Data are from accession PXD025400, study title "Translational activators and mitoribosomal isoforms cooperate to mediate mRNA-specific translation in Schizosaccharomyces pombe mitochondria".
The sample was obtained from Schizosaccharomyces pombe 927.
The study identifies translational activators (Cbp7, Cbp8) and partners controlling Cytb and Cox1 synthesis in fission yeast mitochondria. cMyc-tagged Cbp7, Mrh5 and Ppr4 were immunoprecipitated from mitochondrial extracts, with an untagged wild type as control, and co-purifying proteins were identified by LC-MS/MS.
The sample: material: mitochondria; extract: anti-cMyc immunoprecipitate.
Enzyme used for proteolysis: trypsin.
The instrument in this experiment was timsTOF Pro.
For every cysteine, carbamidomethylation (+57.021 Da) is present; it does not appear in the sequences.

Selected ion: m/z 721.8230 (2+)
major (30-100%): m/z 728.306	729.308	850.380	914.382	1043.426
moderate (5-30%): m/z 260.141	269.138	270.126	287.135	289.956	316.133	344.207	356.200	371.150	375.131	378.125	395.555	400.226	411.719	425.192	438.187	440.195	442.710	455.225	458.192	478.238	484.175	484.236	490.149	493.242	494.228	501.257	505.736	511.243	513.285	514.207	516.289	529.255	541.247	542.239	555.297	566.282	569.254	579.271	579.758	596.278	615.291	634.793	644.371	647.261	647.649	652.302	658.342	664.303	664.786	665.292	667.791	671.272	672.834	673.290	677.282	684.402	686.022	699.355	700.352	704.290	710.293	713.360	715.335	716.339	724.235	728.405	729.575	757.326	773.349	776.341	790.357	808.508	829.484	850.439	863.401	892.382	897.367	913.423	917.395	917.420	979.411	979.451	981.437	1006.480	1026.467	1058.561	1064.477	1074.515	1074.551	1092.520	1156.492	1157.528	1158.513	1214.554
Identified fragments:
* 287.135 = b3
* 400.226 = b4
* 478.238 = y4-CH4SO
* 511.243 = b5-H2O
* 529.255 = b5
* 542.239 = y4
* 664.303 = y6-CH4SO
* 671.272 = y5
* 710.293 = y6-H2O
* 715.335 = b6
* 728.306 = y6
* 850.380 = y7-CH4SO
* 897.367 = y7-NH3
* 914.382 = y7
* 1043.426 = y8
* 1064.477 = b9
* 1156.492 = y9
Proposed sequence: GTQLEWGEYGM[+15.9949]R
Confidence in the match: 99%
Chemical formula: C62H91N17O21S | Monoisotopic mass: 1441.6296 Da | Error: +1.3 ppm | Explained intensity: 35% | Protein: Large ribosomal subunit protein uL16m (mrpl16, Q9Y822) | Protein positions: 65-76 | Taxon: Schizosaccharomyces pombe | Observed mass: 1441.631 Da | Residues the ladder does not order: G1-Q3, G10-R12